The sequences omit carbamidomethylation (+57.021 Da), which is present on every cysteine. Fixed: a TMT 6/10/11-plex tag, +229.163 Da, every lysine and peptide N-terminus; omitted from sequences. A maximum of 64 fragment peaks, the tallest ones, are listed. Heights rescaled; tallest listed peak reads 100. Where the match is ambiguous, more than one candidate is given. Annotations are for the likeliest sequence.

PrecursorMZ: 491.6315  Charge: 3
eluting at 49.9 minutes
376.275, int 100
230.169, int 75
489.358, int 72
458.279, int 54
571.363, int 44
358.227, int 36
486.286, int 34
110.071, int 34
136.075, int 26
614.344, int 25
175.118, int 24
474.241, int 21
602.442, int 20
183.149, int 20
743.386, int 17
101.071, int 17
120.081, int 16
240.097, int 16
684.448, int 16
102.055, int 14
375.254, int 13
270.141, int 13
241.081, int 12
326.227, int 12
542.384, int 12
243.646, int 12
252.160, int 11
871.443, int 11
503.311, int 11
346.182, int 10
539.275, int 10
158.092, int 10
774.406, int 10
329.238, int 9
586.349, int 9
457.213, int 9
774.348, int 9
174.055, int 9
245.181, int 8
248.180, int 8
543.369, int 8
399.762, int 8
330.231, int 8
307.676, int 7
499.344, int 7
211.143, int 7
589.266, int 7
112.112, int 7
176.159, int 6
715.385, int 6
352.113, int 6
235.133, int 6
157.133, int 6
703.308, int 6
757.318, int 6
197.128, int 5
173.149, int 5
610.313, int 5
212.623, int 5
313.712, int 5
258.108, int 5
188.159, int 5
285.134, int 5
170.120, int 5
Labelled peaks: immonium Q 101.071, immonium E 102.055, intact tag 230.169, y2^2 245.181, a1 330.231, b1 358.227, y1 376.275, b2 486.286, y2 489.358, a3 586.349, y3 602.442, b3 614.344, b4 743.386, b5 871.443
Possible sequences:
1) QQQEQLLK (99%)
Elemental formula: C59[13C]8H115N15[15N]2O19
Precursor mass error: -2.5 ppm
Backbone bonds with an ion: 7 of 7
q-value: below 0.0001
Protein: Protein PRRC2A (Prrc2a, Q7TSC1)
Organism: Mus musculus
Measured neutral mass: 1471.873 Da

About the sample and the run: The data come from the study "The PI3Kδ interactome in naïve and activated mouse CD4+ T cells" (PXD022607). Sample source (organism): Mus musculus. Recorded for this sample: material: CD4+ T cell blasts; extract: streptavidin affinity purification; mixed: p110δ-AviTag vs control pull-down, unstimulated vs TCR-stimulated. The digestion used trypsin. For these measurements the instrument was Q Exactive Plus and fragmentation was done by HCD.